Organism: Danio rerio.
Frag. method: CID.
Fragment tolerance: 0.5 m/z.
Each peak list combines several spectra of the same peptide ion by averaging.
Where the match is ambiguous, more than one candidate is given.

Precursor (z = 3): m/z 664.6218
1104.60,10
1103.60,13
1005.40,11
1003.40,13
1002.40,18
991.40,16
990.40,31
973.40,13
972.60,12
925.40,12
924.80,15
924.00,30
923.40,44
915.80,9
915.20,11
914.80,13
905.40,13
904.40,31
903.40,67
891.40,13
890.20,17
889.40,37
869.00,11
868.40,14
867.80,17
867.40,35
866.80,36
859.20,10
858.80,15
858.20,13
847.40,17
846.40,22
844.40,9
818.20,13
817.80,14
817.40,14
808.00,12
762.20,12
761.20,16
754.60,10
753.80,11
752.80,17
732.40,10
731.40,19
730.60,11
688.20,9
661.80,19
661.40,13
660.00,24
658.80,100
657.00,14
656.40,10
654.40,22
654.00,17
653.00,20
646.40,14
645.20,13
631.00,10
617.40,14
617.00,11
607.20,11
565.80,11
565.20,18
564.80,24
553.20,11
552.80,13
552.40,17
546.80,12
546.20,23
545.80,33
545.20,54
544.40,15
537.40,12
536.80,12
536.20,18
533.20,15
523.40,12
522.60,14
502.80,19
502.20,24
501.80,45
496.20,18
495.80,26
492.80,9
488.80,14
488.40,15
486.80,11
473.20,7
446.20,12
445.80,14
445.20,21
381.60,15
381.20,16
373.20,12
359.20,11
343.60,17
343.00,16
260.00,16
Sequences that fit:
1. C[Carbamidomethyl]PDC[Carbamidomethyl]PMQLSGDNEEVLK | 99%
PTMs: carbamidomethylation on C1 and carbamidomethylation on C4 | Calculated mass: 1990.8434 Da | Bond coverage: 13 of 16 | Order not fixed by the main ion series: C1-D3, P5-M6
Ions assigned: y3 = 359.20 | b3 = 373.20 | y9++ = 495.80 | b8++ = 501.80 | b4 = 533.20 | b9++ = 545.20 | y10++ = 552.40 | y5 = 617.40 | parent-H2O+++ = 658.80 | b12++ = 688.20 | y13++ = 730.60 | y6 = 731.40 | y6 M+1 = 732.40 | b13++ = 752.80 | b6 = 761.20 | b14++ = 817.40 | y7 = 846.40 | b15++ = 866.80 | b7 = 889.40 | y8 = 903.40 | y8 M+1 = 904.40 | b16++ = 923.40 | y9 = 990.40 | y9 M+1 = 991.40 | b8 = 1002.40 | b8 M+1 = 1003.40 | y10 = 1103.60 | y10 M+1 = 1104.60